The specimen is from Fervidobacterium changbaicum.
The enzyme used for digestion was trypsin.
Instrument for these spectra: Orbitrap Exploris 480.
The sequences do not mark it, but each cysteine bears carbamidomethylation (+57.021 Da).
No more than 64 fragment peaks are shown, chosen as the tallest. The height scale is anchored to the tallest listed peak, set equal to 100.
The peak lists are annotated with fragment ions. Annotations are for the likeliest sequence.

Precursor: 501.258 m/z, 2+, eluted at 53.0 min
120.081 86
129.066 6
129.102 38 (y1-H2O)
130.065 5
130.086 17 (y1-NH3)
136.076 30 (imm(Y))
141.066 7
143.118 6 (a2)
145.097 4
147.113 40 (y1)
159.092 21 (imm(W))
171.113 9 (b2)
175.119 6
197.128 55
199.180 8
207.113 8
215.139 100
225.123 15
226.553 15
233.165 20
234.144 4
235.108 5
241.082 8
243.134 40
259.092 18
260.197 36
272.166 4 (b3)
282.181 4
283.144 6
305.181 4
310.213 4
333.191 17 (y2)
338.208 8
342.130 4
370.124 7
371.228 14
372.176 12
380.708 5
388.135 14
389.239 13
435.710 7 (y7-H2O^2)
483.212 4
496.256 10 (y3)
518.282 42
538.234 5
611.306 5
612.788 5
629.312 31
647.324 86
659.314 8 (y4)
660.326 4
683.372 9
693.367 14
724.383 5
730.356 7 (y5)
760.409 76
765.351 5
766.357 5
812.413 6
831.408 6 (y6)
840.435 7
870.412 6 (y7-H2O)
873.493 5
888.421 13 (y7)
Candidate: LGTAYYWK
Assignment confidence: very strong
Other possibilities: none in contention
Molecular formula: C50H68N10O12
Theoretical neutral mass: 1000.5018 Da
Intensity explained: 22%
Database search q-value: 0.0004
From protein: Fibronectin type-III domain-containing protein (CBS1_06750, A0ABX5QSF4)
Residues: 346-353
Residues whose order the peaks leave open: none